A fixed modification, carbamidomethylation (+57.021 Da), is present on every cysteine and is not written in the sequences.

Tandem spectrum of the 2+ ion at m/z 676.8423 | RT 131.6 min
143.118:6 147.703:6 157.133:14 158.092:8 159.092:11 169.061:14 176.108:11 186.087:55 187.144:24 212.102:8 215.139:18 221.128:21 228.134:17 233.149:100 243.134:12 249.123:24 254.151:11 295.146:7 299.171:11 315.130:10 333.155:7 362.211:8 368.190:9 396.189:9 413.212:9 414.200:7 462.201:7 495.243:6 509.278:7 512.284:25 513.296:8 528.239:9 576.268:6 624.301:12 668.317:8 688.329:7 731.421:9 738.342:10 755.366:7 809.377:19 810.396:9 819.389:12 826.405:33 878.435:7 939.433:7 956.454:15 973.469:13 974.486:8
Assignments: {"a2": 158.092, "b2-NH3": 169.061, "b2": 186.087, "y2-H2O": 215.139, "int(FT-CO)": 221.128, "int(NI)": 228.134, "y2": 233.149, "int(FT)": 249.123, "int(FF)": 295.146, "b3": 299.171, "int(ENA)": 315.130, "int(NAF)": 333.155, "y3-H2O": 362.211, "b4-NH3": 396.189, "b4": 413.212, "int(VENA)": 414.200, "y4-H2O": 509.278, "b5": 512.284, "b6-NH3": 624.301, "b7-NH3": 738.342, "b7": 755.366, "b8-NH3": 809.377, "b8": 826.405, "b9-NH3": 956.454, "b9": 973.469}
Suggested sequence: ANINVENAFFTL - firm
Molecular formula: C62H93N15O19 | Monoisotopic mass: 1351.6772 Da | Explained intensity: 68% | Precursor neutral mass: 1351.670 Da | Peptide ends: one end was not made by the enzyme

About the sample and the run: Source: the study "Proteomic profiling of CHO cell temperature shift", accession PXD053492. Species: Cricetulus griseus. Experimental condition: strain: CHO-K1 (monoclonal antibody producing); material: cells; medium: SFM-II; treatment: temperature shift to 31 °C. The sample was digested using trypsin. Which instrument and fragmentation? Orbitrap Eclipse and HCD.